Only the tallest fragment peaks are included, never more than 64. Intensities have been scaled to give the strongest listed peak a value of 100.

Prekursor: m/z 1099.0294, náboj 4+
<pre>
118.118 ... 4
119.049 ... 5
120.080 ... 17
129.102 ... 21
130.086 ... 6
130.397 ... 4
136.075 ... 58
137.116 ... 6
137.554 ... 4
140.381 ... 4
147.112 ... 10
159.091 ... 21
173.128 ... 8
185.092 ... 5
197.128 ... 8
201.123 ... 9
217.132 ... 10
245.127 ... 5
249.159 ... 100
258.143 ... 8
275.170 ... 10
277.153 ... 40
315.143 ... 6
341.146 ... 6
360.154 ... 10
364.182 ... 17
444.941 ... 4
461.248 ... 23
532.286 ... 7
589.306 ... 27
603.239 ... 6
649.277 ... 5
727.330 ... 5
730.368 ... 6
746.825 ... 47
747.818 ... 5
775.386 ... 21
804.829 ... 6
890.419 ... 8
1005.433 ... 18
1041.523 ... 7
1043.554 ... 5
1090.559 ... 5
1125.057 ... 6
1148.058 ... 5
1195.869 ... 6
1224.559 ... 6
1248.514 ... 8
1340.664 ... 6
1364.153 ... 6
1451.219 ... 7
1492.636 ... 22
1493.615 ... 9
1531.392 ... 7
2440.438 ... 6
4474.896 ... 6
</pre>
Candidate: YISPDQLADLYKSFIKDYPVVSIEDPFDQDDWGAWQK picked at isotope +1
Match confidence: fairly high, 85%
Lower-ranked matches: anything else (very low, 15%)
Monoisotopic mass: 4391.0950 Da | Bonds covered: 11 of 36 | Source protein: Alpha-enolase (ENO1, P06733) | Residues: 270-306 | Species: Homo sapiens | Order taken from the database: Y1-I2, P4-D25, P26-F27, D28-Q29, A34-W35
Matched peaks: 147.112 y1, 275.170 y2, 532.286 y4, 589.306 y5, 775.386 y6, 890.419 y7, 1005.433 y8, 1248.514 y10, 1492.636 y12, 746.825 y12^2, 277.153 b2, 364.182 b3, 129.102 y1-H2O, 130.086 y1-NH3, 258.143 y2-NH3, 249.159 a2, 173.128 internal-IS-CO, 185.092 internal-SP, 197.128 internal-PV, 201.123 internal-IS, 217.132 internal-PF-CO, 245.127 internal-PF, 315.143 internal-WQ, 341.146 internal-PDQ, 360.154 internal-DPF, 603.239 internal-PFDQD, 120.080 immonium F, 136.075 immonium Y, 159.091 immonium W

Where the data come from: Material from Homo sapiens was analysed. Sample conditions: material: cell lysate; method: SILAC, Q Exactive; silac pair: MCF-10A vs MCF-7. Digestion of the proteins employed trypsin. Which fragmentation method? HCD.